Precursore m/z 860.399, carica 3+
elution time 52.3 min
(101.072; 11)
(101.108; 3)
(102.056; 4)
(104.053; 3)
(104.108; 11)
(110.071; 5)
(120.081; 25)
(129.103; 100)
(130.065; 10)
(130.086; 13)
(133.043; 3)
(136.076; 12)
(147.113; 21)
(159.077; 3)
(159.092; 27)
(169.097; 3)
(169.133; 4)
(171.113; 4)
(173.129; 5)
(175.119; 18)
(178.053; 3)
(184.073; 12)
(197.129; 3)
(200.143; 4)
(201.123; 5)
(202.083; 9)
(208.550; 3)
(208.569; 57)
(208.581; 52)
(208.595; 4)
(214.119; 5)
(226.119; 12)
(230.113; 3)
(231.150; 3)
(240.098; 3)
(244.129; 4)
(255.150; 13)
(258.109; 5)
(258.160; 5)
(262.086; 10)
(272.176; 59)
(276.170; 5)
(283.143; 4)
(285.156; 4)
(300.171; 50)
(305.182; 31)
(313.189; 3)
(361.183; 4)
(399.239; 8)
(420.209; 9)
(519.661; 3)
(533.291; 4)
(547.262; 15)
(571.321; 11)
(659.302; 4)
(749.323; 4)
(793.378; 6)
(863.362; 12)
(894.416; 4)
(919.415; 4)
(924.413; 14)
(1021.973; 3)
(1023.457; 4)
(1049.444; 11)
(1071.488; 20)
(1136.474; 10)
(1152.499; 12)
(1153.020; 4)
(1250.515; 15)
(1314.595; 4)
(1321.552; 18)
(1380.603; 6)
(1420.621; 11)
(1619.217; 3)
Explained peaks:
129.103: y1-H2O+
305.182: y3+
120.081: imm. F
147.113: y1+
1071.488: y9+
924.413: y8+
130.086: y1-NH3+
1152.499: b9+
101.072: imm. Q
420.209: y4+
1380.603: b11+
793.378: y7+
276.170: b2+
258.160: b2-H2O+
1314.595: y11+
533.291: y5+
894.416: b7+
749.323: b6-NH3+
1023.457: b8+
102.056: imm. E
1021.973: y17++
133.043: imm. C(cam)
104.053: imm. M
101.108: a1+
Rank 1: KFTC(cam)TQQEEIDKFMMELDGTK
Reliability: 0.99
Calculated mass: 2578.1753 Da; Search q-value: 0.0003; Measured neutral mass: 2578.175 Da

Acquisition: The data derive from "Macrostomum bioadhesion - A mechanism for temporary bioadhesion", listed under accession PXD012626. Taxonomy: Macrostomum lignano. Sample conditions: strain: DV1; material: tail tissue; extract: deglycosylated. The digest was prepared with trypsin. Acquired on Q Exactive with HCD.